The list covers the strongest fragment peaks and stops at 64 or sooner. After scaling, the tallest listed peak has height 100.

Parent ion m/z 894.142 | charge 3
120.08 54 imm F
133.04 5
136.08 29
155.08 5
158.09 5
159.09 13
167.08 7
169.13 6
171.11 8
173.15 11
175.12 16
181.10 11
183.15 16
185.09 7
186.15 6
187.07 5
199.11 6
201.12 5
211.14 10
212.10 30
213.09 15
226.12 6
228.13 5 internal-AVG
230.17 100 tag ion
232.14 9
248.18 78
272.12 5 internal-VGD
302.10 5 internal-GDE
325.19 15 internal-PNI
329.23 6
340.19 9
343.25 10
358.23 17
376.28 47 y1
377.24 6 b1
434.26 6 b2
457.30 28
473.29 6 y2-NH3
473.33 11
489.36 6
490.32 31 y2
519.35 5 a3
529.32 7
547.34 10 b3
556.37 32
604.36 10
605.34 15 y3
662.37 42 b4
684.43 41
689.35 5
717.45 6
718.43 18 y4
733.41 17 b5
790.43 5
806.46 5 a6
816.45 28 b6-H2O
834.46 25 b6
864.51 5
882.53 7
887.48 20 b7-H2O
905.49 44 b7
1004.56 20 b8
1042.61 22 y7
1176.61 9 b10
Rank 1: [TMT6plex]-FGLDATAVGDEGGFAPNILN[Deamidated]NK[TMT6plex] as its M+1 isotope
Confidence: 80%
Next best: [TMT6plex]-FGLDATAVGDEGGFAPN[Deamidated]ILNNK[TMT6plex] as its M+1 isotope (5%)

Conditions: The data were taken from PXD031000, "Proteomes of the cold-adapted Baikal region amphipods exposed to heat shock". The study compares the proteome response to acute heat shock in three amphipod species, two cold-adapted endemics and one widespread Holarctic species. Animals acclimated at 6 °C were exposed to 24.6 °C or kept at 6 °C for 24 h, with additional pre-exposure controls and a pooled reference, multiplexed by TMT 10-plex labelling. Peptides were produced with trypsin as the protease. Source instrument: Q Exactive. These are deconvoluted peaks, so an ion of higher charge, the precursor included, can appear at its 1+ m/z.